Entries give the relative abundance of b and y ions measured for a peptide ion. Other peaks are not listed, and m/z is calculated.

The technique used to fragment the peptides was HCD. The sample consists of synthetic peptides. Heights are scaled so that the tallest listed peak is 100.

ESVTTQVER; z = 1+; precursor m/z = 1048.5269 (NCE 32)
175.119   100 y1 | 316.150   12 b3 | 417.198   11 b4 | 531.289   15 y4 | 632.336   11 y5 |
745.373   15 b7 | 919.484   49 y8

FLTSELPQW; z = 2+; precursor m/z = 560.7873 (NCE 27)
205.097   86 y1 | 261.160   36 b2 | 333.156   7 y2 | 362.207   8 b3 | 430.208   100 y3 |
543.293   9 y4 | 578.282   26 b5 | 691.366   44 b6 | 860.415   6 y7 | 916.477   29 b8

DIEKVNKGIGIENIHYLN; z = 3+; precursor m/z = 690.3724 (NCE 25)
133.061   77 y1 | 229.118   62 b2 | 246.145   36 y2 | 358.161   18 b3 | 409.208   24 y3 |
442.745   6 b8++ | 486.256   9 b4 | 499.287   23 b9++ | 546.267   23 y4 | 584.340   16 b11++ |
585.324   18 b5 | 593.317   6 y10++ | 621.828   11 y11++ | 648.862   10 b12++ | 659.351   18 y5 |
685.875   18 y12++ | 705.883   9 b13++ | 742.896   20 y13++ | 762.425   33 b14++ | 773.394   13 y6 |
792.431   42 y14++ | 830.954   100 b15++ | 856.478   38 y15++ | 902.437   31 y7 | 912.486   70 b16++ |
920.999   45 y16++ | 969.028   18 b17++ | 1015.521   8 y8 | 1072.542   31 y9

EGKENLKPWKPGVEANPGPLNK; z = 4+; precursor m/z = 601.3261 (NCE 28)
147.113   2 y1 | 187.071   1 b2 | 236.150   1 y4++ | 261.156   5 y2 | 313.187   35 y6++ |
370.208   3 y7++ | 374.240   1 y3 | 400.219   2 b7++ | 405.727   1 y8++ | 444.209   1 b4 |
471.293   10 y4 | 488.605   1 b13+++ | 528.314   9 y5 | 531.619   2 b14+++ | 535.291   7 y15+++ |
555.298   4 b15+++ | 558.252   1 b5 | 577.990   3 y16+++ | 593.313   13 b16+++ | 596.820   100 y12++ |
605.833   1 b10++ | 625.367   51 y6 | 625.664   1 b17+++ | 644.671   3 b18+++ | 653.699   1 y18+++ |
660.867   2 y13++ | 671.336   5 b6 | 696.713   1 y19+++ | 732.404   1 b13++ | 739.410   5 y7 |
739.411   5 y20+++ | 752.731   1 b21+++ | 753.907   1 y14++ | 758.418   2 y21+++ | 796.925   2 b14++ |
799.431   3 b7 | 802.433   20 y15++ | 810.447   3 y8 | 832.444   3 b15++ | 866.481   1 y16++ |
889.465   6 b16++ | 939.489   1 y9 | 966.502   2 b18++ | 1082.563   1 b9 | 1192.632   3 y12

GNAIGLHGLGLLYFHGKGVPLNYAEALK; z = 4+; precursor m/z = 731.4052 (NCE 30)
147.113   70 y1 | 172.072   86 b2 | 243.109   82 b3 | 260.197   30 y2 | 331.234   28 y3 |
460.277   19 y4 | 502.288   18 b11++ | 509.782   48 y9++ | 531.314   47 y5 | 663.357   22 b7 |
694.377   53 y6 | 697.386   15 y19+++ | 720.379   28 b8 | 748.915   48 y14++ | 782.425   14 b15++ |
799.774   21 y22+++ | 808.420   100 y7 | 810.936   12 b16++ | 822.449   40 y15++ | 833.463   21 b9 |
856.476   44 y24+++ | 890.484   26 b10 | 894.171   23 y25+++ | 903.494   32 b18++ | 903.981   50 y16++ |
917.850   14 y26+++ | 921.504   31 y8 | 953.028   60 b19++ | 960.523   31 y17++ | 1003.568   33 b11 |
1018.557   91 y9 | 1045.575   21 y19++ | 1116.652   20 b12 | 1130.628   31 y21++ | 1174.647   23 y11

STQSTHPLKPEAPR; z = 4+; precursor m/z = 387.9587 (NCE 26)
175.119   6 y1 | 189.087   29 b2 | 272.172   6 y2 | 285.156   45 y5++ | 303.184   34 y8+++ |
343.209   10 y3 | 348.870   15 y9+++ | 349.203   23 y6++ | 382.552   14 y10+++ | 411.563   52 y11+++ |
454.272   100 y8++ | 472.251   8 y4 | 487.932   33 y13+++ | 522.801   11 y9++ | 569.304   59 y5 |
573.325   7 y10++ | 616.841   39 y11++ | 697.399   7 y6 | 907.536   7 y8

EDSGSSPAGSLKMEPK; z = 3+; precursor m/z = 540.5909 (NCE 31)
147.113   27 y1 | 187.108   3 y3++ | 244.166   40 y2 | 245.077   10 b2 | 332.109   3 b3 |
373.208   3 y3 | 445.244   5 y8++ | 480.763   7 y9++ | 504.249   6 y4 | 529.289   100 y10++ |
572.805   41 y11++ | 616.321   24 y12++ | 644.832   29 y13++ | 688.348   21 y14++ | 745.861   4 y15++ |
889.481   12 y8 | 960.518   5 y9 | 1057.571   14 y10

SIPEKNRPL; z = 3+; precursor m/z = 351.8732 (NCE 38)
132.102   26 y1 | 201.123   16 b2 | 229.155   41 y2 | 385.256   11 y3 | 499.299   49 y4 |
627.394   93 y5 | 756.436   100 y6

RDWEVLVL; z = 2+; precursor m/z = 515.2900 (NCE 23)
132.102   16 y1 | 231.170   23 y2 | 294.132   1 b4++ | 343.666   5 b5++ | 344.254   2 y3 |
400.208   24 b6++ | 449.743   8 b7++ | 587.257   4 b4 | 686.326   44 b5 | 799.410   100 b6 |
898.478   35 b7

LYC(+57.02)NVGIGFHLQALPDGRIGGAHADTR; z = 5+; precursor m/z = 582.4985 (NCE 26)
175.119   2 y1 | 276.167   38 y2 | 277.155   34 b2 | 300.148   1 y5++ | 370.864   79 y11+++ |
391.194   2 y3 | 437.185   16 b3 | 441.557   16 y13+++ | 462.231   6 y4 | 479.252   4 y14+++ |
502.931   1 y15+++ | 527.281   25 y10++ | 545.617   3 y16+++ | 551.228   3 b4 | 555.792   30 y11++ |
581.279   2 b10++ | 583.311   100 y17+++ | 599.290   3 y5 | 613.305   4 y12++ | 628.998   7 y18+++ |
650.297   12 b5 | 661.832   52 y13++ | 678.021   3 y19+++ | 697.028   38 y20+++ | 707.318   3 b6 |
718.374   4 y14++ | 734.722   12 y21+++ | 737.369   5 b13++ | 753.730   87 y22+++ | 753.892   6 y15++ |
786.752   28 y23+++ | 816.418   3 b23+++ | 817.922   8 y16++ | 824.767   12 y24+++ | 874.464   4 y17++

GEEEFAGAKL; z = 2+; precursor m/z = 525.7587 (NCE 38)
132.102   11 y1 | 187.071   100 b2 | 260.197   74 y2 | 303.684   2 y6++ | 316.114   18 b3 |
331.234   14 y3 | 388.255   53 y4 | 445.157   4 b4 | 459.293   51 y5 | 606.361   38 y6 |
735.404   17 y7 | 864.446   21 y8

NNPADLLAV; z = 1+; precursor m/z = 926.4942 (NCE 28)
229.093   16 b2 | 512.210   65 b5 | 625.294   100 b6 | 698.408   37 y7 | 738.378   78 b7 |
809.415   48 b8